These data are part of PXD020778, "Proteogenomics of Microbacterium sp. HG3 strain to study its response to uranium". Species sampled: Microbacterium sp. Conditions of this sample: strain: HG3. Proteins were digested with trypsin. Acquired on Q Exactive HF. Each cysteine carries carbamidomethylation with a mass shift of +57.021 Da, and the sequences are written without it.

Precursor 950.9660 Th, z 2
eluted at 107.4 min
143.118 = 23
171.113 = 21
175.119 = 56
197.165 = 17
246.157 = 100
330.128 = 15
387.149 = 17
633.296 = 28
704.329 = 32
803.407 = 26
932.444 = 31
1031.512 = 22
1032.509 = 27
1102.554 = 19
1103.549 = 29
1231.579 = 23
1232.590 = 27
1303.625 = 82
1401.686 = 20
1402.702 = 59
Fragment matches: 246.157 y2; 175.119 y1; 704.329 y8; 932.444 y10; 633.296 y7; 1232.590 y13 M+1; 1032.509 y11 M+1; 803.407 y9; 1231.579 y13; 143.118 a2; 1031.512 y11; 171.113 b2; 1401.686 y15; 1102.554 y12; 330.128 DDV internal
Peptide: GIDDVVAEAVEVAGSGADAR
Est. probability: 99%
Modifications: none | Elemental formula: C78H129N23O32 | Calculated monoisotopic mass: 1899.9174 Da | Measured neutral mass: 1899.917 Da